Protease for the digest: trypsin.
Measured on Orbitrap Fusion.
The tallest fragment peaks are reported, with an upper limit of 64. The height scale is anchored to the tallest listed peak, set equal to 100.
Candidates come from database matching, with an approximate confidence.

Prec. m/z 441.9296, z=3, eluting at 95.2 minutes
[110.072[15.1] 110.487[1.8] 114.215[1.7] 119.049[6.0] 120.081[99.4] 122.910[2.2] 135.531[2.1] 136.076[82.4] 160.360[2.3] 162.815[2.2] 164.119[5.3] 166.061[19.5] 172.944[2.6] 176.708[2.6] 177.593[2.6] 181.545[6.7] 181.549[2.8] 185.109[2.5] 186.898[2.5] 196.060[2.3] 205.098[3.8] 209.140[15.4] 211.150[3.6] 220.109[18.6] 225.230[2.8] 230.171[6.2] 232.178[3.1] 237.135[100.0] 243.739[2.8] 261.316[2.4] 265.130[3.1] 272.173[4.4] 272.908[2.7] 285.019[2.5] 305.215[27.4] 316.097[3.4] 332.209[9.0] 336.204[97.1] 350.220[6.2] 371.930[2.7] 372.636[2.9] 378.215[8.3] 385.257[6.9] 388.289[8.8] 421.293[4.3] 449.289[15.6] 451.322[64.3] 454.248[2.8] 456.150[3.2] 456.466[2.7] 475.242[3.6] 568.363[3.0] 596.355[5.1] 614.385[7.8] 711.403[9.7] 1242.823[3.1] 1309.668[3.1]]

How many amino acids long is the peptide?
Peptide length = 8 residues.

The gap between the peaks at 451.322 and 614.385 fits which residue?
The two peaks differ by 163.063; this matches tyrosine (Y), residue mass 163.063.

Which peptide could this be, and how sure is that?
VHVIFNYK[+304.2071] [99%]

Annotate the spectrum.
immonium H (110.072), immonium F (120.081), immonium Y (136.076), a2+ (209.140), b2+ (237.135), tag ion (305.215), b3+ (336.204), int HVI (350.220), a4+ (421.293), b4+ (449.289), y1+ (451.322), a5+ (568.363), b5+ (596.355), y2+ (614.385), y3-NH3+ (711.403)

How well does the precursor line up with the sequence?
The error is -0.1 ppm relative to the theoretical m/z of 441.9297.

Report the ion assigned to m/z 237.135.
m/z 237.135: b2+, the first 2 residues (VH), charge 1+.

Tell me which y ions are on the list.
y1 and y2.